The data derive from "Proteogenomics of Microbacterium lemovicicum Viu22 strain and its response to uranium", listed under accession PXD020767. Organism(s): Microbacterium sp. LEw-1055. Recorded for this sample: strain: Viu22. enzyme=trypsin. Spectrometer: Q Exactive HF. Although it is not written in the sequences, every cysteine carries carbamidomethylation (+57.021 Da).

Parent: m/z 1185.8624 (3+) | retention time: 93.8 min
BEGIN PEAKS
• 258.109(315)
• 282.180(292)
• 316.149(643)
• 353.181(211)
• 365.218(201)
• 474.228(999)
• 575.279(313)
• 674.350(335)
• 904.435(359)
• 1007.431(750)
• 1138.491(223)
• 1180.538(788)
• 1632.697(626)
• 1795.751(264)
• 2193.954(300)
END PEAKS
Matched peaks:
y4 474.228
y5 575.279
y6 674.350
y8 904.435
y10 1180.538
y14 1632.697
y15 1795.751
b3 316.149
y19-H2O^2+ 1138.491
int(AGE) 258.109
int(PAL) 282.180
Possible sequences:
1. TVDTCAGEFPALTPYHYSSYDFETEVTPSDR, 90%
Modifications: only the fixed ones
Chemical formula: C157H223N37O56S
Precursor mass error: +5.4 ppm
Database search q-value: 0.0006
Stretches of unproven order: T1-D3, T4-H16, S18-D21, F22-E23, T24-E25, P28-R31